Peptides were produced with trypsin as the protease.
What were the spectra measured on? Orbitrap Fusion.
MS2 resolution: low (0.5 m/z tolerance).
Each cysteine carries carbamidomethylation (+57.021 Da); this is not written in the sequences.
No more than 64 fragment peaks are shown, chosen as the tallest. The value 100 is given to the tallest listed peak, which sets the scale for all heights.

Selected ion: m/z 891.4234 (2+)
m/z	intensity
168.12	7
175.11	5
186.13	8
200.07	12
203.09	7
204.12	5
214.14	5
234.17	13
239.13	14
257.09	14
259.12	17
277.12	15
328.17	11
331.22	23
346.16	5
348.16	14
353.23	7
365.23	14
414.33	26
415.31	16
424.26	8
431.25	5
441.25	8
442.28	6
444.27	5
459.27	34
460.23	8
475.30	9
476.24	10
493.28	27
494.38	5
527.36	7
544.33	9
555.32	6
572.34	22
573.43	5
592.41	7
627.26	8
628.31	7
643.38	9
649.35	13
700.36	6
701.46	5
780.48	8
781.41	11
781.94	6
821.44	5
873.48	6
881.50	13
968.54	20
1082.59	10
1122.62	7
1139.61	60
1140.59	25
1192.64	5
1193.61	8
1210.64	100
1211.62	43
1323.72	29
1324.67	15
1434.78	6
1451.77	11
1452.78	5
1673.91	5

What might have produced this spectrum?
MAQQIAGNSTMGVQMSK, confident, 99%

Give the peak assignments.
a2 175.11, b2-NH3 186.13, b2 203.09, y2 234.17, b3 331.22, y3-NH3 348.16, y3 365.23, a4 431.25, b4 459.27, b4 M+1 460.23, y4-H2O 475.30, y4 493.28, y4 M+1 494.38, a5 544.33, b5-NH3 555.32, b5 572.34, b5 M+1 573.43, y5 592.41, b6 643.38, y6 649.35, b7 700.36, y7 780.48, y15-H2O 2+ 781.41, a9 873.48, y8 881.50, y9 968.54, y10 1082.59, y11-NH3 1122.62, y11 1139.61, y11 M+1 1140.59, y12-H2O 1192.64, y12-NH3 1193.61, y12 1210.64, y12 M+1 1211.62, y13 1323.72, y13 M+1 1324.67, y14-NH3 1434.78, y14 1451.77, y14 M+1 1452.78

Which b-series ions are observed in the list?
b2, b3, b4, b5, b6 and b7.

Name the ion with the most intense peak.
The ion at m/z 1210.64 is y12, corresponding to the last 12 residues (AGNSTMGVQMSK), charge 1+.